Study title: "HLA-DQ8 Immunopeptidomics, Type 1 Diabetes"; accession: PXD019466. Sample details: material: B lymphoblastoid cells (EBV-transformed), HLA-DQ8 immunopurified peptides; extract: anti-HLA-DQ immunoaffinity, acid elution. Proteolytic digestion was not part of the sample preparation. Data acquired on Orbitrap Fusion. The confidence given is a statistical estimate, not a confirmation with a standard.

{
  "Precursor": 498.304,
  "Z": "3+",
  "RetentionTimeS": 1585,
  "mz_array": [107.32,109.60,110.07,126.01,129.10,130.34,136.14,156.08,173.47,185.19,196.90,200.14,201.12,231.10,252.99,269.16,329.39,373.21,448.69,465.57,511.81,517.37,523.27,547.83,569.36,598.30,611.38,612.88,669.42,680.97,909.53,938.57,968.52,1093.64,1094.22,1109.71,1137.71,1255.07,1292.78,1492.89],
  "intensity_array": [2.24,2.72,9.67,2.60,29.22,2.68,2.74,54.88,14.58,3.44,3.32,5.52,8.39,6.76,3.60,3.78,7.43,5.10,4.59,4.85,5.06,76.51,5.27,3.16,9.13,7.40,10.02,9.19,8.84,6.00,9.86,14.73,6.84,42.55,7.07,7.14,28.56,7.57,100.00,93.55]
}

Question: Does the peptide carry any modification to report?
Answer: No.

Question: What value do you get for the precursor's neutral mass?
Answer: From (m/z − 1.00728) × 3 we get 1491.890 Da.

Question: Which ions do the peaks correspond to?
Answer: 156.08 y1, 269.16 y2, 909.53 y8, 511.81 y9²⁺, 1093.64 y10, 611.38 y11²⁺, 1292.78 y12, 201.12 b2, 612.88 b12²⁺, 669.42 b13²⁺, 1492.89 precursor, 200.14 internal AK, 110.07 immonium H

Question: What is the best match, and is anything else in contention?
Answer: SIAKAIKARGEVIH
Confidence: 99%
Competing matches: none in contention

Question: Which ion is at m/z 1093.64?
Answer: Assignment for m/z 1093.64: y10, i.e. the last 10 residues (AIKARGEVIH), charge 1+.

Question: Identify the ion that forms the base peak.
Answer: The ion y12 gives the peak at m/z 1292.78; it corresponds to the last 12 residues (AKAIKARGEVIH), charge 1+.

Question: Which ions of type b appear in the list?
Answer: b2, b12 and b13.